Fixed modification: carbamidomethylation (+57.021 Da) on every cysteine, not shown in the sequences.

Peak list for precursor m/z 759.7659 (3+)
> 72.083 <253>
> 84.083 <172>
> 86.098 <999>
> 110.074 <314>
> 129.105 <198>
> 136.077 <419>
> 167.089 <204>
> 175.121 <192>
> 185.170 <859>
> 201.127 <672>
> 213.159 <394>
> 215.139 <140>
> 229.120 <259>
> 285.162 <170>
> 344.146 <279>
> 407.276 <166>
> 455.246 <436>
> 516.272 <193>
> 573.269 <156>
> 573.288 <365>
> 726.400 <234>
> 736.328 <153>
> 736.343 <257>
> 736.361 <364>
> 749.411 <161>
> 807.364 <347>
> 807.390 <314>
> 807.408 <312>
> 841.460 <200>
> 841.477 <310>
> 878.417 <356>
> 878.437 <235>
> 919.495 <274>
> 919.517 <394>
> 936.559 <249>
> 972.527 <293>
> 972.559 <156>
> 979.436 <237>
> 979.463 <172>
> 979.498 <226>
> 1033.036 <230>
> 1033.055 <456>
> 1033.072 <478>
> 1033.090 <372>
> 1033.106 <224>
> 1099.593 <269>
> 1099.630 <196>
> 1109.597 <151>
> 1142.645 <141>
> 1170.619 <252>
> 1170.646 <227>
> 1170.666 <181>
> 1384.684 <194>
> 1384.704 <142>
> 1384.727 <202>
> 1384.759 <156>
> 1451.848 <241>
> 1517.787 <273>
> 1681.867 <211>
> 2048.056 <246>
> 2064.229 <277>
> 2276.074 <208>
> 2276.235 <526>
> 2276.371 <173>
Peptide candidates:
#1 VLGGLGVAIISTSHGLLTGQQAGK | high, 90%
Elemental formula: C100H173N29O31; Theoretical neutral mass: 2276.2852 Da; Error: -4.1 ppm; Matched intensity: 20%; Backbone bonds with an ion: 7 of 23; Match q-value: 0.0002; Protein match: Small ribosomal subunit protein uS8 (rpsH, A0ABM9GR72); Residues: 97-120; Species: Streptomyces globisporus; Measured neutral mass: 2276.276 Da; Residues whose order the peaks leave open: V1-L2, G3-L5, G6-V7, A8-I9, S11-S13, G15-K24
Labelled peaks: immonium V = 72.083, immonium L/I = 86.098, immonium H = 110.074, b2 = 213.159, y15^2 = 749.411, y17^2 = 841.460, y19^2 = 919.517, y10 = 972.559, y22^2 = 1033.072, y11 = 1109.597, y14 = 1384.727
Another precursor seems to contribute: DLDLLRPIYAQTAAYGHFGR (3+), giving y1 = 175.121, b2 = 229.120, b3 = 344.146, y4 = 516.272, y5 = 573.288, y7 = 807.390, b8 = 936.559

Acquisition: The biological source of the sample is Streptomyces globisporus. Sample conditions: material: mycelium; setting: rhizosphere isolate of wild medicinal plants; medium: ISP-4 broth; time: 3 days growth; extract: intracellular proteins, tryptic digest. The digestion used trypsin. Data were collected on TripleTOF 5600.